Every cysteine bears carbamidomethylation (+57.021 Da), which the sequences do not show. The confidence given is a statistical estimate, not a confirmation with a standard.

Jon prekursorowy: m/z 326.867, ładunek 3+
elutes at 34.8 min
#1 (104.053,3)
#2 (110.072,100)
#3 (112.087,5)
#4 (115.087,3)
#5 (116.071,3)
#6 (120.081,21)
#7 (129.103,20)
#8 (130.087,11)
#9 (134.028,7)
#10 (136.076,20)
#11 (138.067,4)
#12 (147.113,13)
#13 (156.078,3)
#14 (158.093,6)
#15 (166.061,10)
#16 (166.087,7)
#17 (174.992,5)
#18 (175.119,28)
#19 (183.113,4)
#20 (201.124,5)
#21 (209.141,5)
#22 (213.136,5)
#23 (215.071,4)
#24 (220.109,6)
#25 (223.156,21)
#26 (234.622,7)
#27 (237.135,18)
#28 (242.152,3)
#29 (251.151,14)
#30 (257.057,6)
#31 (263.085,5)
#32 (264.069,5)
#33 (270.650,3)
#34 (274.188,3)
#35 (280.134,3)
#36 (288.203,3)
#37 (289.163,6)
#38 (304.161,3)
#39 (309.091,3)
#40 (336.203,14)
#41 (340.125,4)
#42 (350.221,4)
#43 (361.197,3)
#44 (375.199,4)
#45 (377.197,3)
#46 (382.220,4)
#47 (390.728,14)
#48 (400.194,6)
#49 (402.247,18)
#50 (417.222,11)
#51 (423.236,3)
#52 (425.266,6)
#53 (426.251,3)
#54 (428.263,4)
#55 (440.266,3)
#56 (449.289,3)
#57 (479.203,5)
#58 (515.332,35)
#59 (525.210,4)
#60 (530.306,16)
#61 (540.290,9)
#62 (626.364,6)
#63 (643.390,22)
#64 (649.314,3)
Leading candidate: VVHIIQNR - firm, 99%
Share of listed intensity explained: 40%
Backbone bonds with an ion: 7 of 7
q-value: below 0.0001
Protein: Bromodomain-containing protein 3 (A0A8R2M223)
Protein positions: 680-687
Order not fixed by the main ion series: none
Ions assigned: 110.072 (imm H) | 112.087 (imm R-NH3) | 158.093 (y1-NH3) | 175.119 (y1) | 289.163 (y2) | 336.203 (b3) | 350.221 (internal-VHI) | 390.728 (y6 2+) | 400.194 (y3-NH3) | 417.222 (y3) | 440.266 (y7 2+) | 449.289 (b4) | 530.306 (y4) | 626.364 (y5-NH3) | 643.390 (y5)

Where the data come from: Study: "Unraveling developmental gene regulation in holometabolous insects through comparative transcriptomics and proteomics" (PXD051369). Sample from Bombyx mori. Experimental condition: material: whole animal; time: pupa, day 3 post-pupation; stage: pupa. Proteins were cut into peptides with trypsin. Instrument used: Orbitrap Exploris 480. Fragmentation used: HCD.